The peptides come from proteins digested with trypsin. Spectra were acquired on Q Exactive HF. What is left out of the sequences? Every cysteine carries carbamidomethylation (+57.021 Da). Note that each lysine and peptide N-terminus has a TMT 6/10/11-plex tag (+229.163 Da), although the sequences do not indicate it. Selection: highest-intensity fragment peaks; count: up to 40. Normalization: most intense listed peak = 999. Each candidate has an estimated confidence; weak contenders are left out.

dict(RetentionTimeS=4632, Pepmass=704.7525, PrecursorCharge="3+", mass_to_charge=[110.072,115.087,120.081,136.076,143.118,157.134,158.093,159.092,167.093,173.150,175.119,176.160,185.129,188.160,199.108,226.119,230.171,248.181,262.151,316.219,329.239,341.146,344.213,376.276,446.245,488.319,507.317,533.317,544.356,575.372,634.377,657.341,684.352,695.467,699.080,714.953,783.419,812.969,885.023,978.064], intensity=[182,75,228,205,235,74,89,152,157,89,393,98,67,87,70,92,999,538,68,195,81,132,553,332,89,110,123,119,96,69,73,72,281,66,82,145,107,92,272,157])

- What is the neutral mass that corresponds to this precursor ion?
  Applying (m/z − 1.00728) × 3 yields 2111.236 Da.

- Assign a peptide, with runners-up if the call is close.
  * NPQDVLEIKELISR: confident

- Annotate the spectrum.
  y1-17 158.093
y1 175.119
tag ion 230.171
y2 262.151
a1 316.219
internal-PQD 341.146
b1 344.213
y4 488.319
y7^2+ 544.356
b4 684.352
precursor-17^3+ 699.080
y10^2+ 714.953
b5 783.419
b10^2+ 812.969
y13^2+ 885.023

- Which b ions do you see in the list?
  b1, b4, b5 and b10.